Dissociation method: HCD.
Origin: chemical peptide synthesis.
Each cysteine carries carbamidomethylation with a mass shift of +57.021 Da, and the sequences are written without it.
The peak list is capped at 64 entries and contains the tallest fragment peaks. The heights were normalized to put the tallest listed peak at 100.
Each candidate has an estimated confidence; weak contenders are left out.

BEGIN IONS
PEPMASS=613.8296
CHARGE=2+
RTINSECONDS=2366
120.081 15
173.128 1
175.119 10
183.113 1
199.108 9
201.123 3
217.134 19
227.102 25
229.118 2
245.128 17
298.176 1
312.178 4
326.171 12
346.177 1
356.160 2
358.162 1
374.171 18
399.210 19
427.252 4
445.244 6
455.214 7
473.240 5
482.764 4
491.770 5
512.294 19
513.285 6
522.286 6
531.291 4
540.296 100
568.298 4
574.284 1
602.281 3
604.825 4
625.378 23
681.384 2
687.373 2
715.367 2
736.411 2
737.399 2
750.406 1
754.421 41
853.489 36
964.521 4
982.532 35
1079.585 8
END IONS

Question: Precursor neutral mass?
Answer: Applying (m/z − 1.00728) × 2 yields 1225.645 Da.

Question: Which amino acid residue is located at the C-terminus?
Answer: Arginine (R).

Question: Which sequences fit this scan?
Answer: FPEVELLSHR
Match confidence: 99%
Close rivals: nothing close

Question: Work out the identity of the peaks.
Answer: imm F at 120.081 | internal LS-CO at 173.128 | y1 at 175.119 | internal LS-H2O at 183.113 | internal PE-CO at 199.108 | internal LS at 201.123 | a2 at 217.134 | internal PE at 227.102 | internal EV at 229.118 | b2 at 245.128 | y2 at 312.178 | internal PEV at 326.171 | a3 at 346.177 | b3-H2O at 356.160 | internal EVE at 358.162 | b3 at 374.171 | y3 at 399.210 | y7++ at 427.252 | a4 at 445.244 | internal PEVE at 455.214 | b4 at 473.240 | y8-H2O++ at 482.764 | y8++ at 491.770 | y4 at 512.294 | y9-H2O++ at 531.291 | y9++ at 540.296 | internal PEVEL at 568.298 | a5 at 574.284 | b5 at 602.281 | prec-H2O++ at 604.825 | y5 at 625.378 | internal PEVELL at 681.384 | a6 at 687.373 | b6 at 715.367 | y6-H2O at 736.411 | y6-NH3 at 737.399 | y6 at 754.421 | y7 at 853.489 | y8-H2O at 964.521 | y8 at 982.532 | y9 at 1079.585

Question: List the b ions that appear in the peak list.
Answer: b2, b3, b4, b5 and b6.

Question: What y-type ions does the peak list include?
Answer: y1, y2, y3, y4, y5, y6, y7, y8 and y9.